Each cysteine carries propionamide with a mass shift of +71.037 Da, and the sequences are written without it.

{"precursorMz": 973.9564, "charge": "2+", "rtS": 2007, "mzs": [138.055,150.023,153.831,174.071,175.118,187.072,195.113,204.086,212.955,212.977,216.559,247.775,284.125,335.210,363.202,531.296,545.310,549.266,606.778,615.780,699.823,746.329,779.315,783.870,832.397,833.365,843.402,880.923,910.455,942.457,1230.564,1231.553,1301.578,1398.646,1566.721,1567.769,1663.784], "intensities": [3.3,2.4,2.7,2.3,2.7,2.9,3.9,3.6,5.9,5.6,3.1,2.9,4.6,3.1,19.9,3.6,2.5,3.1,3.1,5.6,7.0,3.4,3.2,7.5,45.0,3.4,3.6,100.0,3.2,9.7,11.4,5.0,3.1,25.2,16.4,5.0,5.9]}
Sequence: DAPPPAPAPQTASPTEEDR (0.99)
Modifications: none
Backbone bonds with an ion: 10 of 18
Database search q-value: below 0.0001
Protein match: Glucosidase 2 subunit beta (PRKCSH, Q28034)
Position in protein: 342-360
Residues whose order the peaks leave open: D1-A2, P5-A6, P9-Q10, T11-A12, P14-D18
Assignments: 175.118 -> y1 | 746.329 -> y6 | 833.365 -> y7 | 1230.564 -> y11 | 615.780 -> y11^2 | 1301.578 -> y12 | 1398.646 -> y13 | 699.823 -> y13^2 | 1566.721 -> y15 | 783.870 -> y15^2 | 1663.784 -> y16 | 832.397 -> y16^2 | 880.923 -> y17^2 | 187.072 -> b2 | 284.125 -> b3 | 549.266 -> b6 | 942.457 -> b10 | 606.778 -> y11-18^2 | 195.113 -> internal PP | 363.202 -> internal APPP

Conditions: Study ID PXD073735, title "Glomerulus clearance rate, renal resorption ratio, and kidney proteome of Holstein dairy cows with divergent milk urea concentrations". The origin of the sample is Bos taurus. Experimental condition: strain: German Holstein; material: kidney cortex and medulla; medium: total mixed ration, 15% crude protein. The sample was digested using trypsin. Instrument for these spectra: Q Exactive HF.